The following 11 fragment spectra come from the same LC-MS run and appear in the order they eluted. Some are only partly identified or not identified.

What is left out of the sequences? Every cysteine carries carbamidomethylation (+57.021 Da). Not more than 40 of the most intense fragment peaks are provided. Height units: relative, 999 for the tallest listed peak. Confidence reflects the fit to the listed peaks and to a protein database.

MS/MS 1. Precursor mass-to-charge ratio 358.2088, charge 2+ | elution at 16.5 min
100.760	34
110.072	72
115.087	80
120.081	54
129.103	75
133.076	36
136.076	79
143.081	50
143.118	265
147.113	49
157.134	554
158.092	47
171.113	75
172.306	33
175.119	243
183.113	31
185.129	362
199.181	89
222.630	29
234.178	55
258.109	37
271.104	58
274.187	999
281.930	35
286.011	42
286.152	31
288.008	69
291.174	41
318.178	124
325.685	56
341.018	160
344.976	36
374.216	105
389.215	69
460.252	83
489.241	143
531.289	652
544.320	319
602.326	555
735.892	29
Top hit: LAAADVR
ID confidence: 0.95
Monoisotopic mass: 714.4024 Da | Matched intensity: 63% | Protein match: Long conserved protein (Rv2566, Q50732) | Location: 358-364
What each peak is: internal-AA-CO 115.087; internal-AA 143.081; a2 157.134; y1-NH3 158.092; y1 175.119; b2 185.129; internal-AAD 258.109; y2 274.187; y3 389.215; y4 460.252; y5 531.289; y6 602.326

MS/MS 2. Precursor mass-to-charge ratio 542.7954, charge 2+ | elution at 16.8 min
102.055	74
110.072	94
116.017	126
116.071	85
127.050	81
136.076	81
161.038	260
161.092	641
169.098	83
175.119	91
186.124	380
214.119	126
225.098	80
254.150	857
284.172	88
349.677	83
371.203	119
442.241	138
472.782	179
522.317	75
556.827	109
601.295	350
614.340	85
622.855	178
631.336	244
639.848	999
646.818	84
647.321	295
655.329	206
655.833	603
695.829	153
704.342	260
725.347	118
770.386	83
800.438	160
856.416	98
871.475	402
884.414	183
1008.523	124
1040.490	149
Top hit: NVANQQAALR
ID confidence: 0.60
What each peak is: y1 175.119; a2 186.124; b2 214.119; y7 800.438; y8 871.475

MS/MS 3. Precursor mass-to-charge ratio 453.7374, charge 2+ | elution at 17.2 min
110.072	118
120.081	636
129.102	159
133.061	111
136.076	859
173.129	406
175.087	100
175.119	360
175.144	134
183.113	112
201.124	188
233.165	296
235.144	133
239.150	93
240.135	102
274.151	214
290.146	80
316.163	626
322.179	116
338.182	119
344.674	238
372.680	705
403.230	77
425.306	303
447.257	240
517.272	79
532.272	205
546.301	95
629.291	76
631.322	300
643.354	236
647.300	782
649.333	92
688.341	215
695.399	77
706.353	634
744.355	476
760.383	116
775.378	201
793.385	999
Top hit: LFNELDR
ID confidence: 0.90
Monoisotopic mass: 905.4607 Da | Matched intensity: 26% | Protein match: Two pore channel protein 2 (TPCN2, Q8NHX9) | Location: 399-405
What each peak is: imm. F 120.081; y1 175.119; a2 233.165; y2 290.146; y3 403.230; y4 532.272; y5-NH3 629.291; y6-H2O 775.378; y6 793.385

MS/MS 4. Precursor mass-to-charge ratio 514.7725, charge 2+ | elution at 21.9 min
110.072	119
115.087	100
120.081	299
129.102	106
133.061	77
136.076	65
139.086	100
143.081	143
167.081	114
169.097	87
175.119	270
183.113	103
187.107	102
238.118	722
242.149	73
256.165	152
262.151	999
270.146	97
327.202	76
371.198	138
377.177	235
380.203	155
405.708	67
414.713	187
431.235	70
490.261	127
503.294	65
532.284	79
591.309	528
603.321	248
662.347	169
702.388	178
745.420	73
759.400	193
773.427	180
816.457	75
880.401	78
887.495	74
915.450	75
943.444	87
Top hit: no reliable match
Several fragments fit a peptide of similar m/z: AALAVATGAGAR (2+, m/z 514.80): b2 143.081; y1 175.119; b3 256.165; b4 327.202; y5 431.235; y6 532.284; y7 603.321; y8 702.388; y9 773.427

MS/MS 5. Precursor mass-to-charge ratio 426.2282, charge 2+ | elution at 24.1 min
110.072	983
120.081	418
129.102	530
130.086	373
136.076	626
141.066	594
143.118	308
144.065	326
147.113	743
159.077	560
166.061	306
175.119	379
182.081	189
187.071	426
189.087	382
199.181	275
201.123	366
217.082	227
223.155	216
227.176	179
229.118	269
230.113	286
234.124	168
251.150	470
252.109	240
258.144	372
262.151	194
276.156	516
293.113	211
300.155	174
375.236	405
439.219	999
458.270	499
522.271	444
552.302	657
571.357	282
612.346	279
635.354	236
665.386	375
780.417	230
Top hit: ADLIYEK
ID confidence: 0.98
Monoisotopic mass: 850.4436 Da | Matched intensity: 42% | Protein match: NADH-quinone oxidoreductase subunit I (nuoI, P9WJG9) | Location: 155-161
What each peak is: y1-H2O 129.102; y1-NH3 130.086; imm. Y 136.076; y1 147.113; a2 159.077; b2 187.071; y2-H2O 258.144; y2 276.156; b3 300.155; y3 439.219; y4 552.302; y5 665.386; y6 780.417

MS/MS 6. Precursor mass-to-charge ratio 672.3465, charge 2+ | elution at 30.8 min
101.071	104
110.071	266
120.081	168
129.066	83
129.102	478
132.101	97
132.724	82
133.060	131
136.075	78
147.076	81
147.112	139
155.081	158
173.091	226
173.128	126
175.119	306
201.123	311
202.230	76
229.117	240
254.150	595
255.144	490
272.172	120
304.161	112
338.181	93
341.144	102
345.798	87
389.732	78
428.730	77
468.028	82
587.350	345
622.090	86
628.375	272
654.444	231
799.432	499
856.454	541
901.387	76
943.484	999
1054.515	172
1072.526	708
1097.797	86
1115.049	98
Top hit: ATVESGPDALVER
ID confidence: 0.99
Monoisotopic mass: 1342.6729 Da | Matched intensity: 61% | Protein match: Enoyl-CoA hydratase EchA19 (echA19, O53561) | Location: 2-14
What each peak is: b2-H2O 155.081; b2 173.091; internal-TV-CO 173.128; y1 175.119; internal-TV 201.123; internal-VE 229.117; b3-H2O 254.150; y2 304.161; internal-GPDA 341.144; y8++ 428.730; y5 587.350; y7 799.432; y8 856.454; y9 943.484; y10-H2O 1054.515; y10 1072.526

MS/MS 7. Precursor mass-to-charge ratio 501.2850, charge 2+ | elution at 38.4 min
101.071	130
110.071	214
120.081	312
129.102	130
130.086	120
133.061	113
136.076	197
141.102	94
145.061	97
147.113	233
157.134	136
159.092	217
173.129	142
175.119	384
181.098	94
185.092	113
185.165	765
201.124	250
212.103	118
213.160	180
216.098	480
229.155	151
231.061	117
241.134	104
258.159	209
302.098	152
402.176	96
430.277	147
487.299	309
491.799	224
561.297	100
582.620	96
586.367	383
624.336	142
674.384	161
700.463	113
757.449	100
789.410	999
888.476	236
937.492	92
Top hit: IVDLTDAVR
ID confidence: 0.90
Monoisotopic mass: 1000.5553 Da | Matched intensity: 33% | Protein match: UPF0047 protein Rv2556c (Rv2556c, P9WFP9) | Location: 15-23
What each peak is: y1 175.119; a2 185.165; b2 213.160; y5 561.297; y6 674.384; y7 789.410; y8 888.476

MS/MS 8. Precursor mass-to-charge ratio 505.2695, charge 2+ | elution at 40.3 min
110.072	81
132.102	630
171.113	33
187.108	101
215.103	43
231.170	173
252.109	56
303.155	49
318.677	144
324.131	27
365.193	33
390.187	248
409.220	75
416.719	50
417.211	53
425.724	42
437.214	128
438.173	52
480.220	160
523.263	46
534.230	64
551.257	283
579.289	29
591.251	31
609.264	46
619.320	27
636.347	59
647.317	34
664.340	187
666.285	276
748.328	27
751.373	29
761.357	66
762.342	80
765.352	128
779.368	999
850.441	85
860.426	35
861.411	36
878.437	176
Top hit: not identified

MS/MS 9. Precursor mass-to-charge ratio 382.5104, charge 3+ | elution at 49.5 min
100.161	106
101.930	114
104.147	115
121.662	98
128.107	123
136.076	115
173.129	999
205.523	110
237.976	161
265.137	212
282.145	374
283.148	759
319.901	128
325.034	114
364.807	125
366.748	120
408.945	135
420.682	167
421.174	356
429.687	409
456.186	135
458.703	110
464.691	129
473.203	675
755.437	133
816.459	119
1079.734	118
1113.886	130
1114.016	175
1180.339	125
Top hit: unknown

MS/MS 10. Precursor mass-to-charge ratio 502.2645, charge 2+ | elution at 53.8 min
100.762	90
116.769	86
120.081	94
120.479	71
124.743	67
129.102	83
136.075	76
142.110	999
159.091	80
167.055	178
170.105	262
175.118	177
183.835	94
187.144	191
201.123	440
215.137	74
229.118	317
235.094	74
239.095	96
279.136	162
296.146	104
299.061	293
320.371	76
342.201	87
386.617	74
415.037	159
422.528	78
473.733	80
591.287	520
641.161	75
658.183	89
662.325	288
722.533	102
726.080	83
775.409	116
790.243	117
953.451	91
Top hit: DLLAPFGDR
ID confidence: 0.75
What each peak is: imm. F 120.081; y1 175.118; a2 201.123; b2 229.118; y5++ 296.146; b3 342.201; y5 591.287; y6 662.325; y7 775.409

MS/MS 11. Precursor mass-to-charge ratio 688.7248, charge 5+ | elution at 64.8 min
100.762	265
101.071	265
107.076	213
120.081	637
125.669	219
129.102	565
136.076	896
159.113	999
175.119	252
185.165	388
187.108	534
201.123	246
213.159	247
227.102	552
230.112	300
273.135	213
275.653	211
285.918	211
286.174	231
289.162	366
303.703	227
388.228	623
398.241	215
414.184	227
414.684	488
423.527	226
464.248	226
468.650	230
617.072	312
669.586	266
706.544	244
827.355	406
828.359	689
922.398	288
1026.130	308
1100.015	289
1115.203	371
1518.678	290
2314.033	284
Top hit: unidentified

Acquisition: The study's record names Homo sapiens and Mycobacterium tuberculosis H37Rv. Sample details: material: exhaled breath condensate; extract: total protein, trypsin digest. Proteins were cut into peptides with trypsin. Note that the instrument was Q Exactive HF-X.